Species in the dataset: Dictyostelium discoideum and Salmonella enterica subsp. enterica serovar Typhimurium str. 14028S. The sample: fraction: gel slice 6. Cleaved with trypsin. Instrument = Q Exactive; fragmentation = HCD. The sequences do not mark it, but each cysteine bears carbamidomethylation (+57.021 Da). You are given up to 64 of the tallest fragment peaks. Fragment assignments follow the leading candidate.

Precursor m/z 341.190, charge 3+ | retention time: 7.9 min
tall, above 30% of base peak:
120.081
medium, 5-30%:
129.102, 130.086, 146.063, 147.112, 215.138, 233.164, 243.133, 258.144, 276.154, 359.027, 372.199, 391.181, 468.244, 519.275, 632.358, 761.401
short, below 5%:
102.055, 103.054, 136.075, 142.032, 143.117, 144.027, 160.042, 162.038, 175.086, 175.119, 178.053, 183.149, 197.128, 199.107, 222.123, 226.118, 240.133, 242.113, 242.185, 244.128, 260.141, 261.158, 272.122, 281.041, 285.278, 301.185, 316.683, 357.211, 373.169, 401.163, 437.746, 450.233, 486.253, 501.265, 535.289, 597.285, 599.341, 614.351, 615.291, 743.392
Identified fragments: 147.112 = y1; 276.154 = y2; 391.181 = y3; 519.275 = y4; 260.141 = y4^2; 632.358 = y5; 316.683 = y5^2; 761.401 = y6; 437.746 = y7^2; 261.158 = b2; 129.102 = y1-H2O; 130.086 = y1-NH3; 258.144 = y2-H2O; 373.169 = y3-H2O; 501.265 = y4-H2O; 743.392 = y6-H2O; 614.351 = b5-NH3; 233.164 = a2; 215.138 = internal IE-CO; 242.185 = internal IK; 243.133 = internal IE; 244.128 = internal KD; 357.211 = internal IKD; 486.253 = internal EIKD; 102.055 = immonium E; 120.081 = immonium F
Suggested sequence: FIEIKDEK (firm, 99%)
PTMs: none; Intensity explained: 75%; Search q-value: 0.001; Protein: Putative protein disulfide-isomerase DDB_G0275025 (DDB_G0275025, Q869Z0); Residues: 276-283; Protein's organism: Dictyostelium discoideum; Residues whose order the peaks leave open: none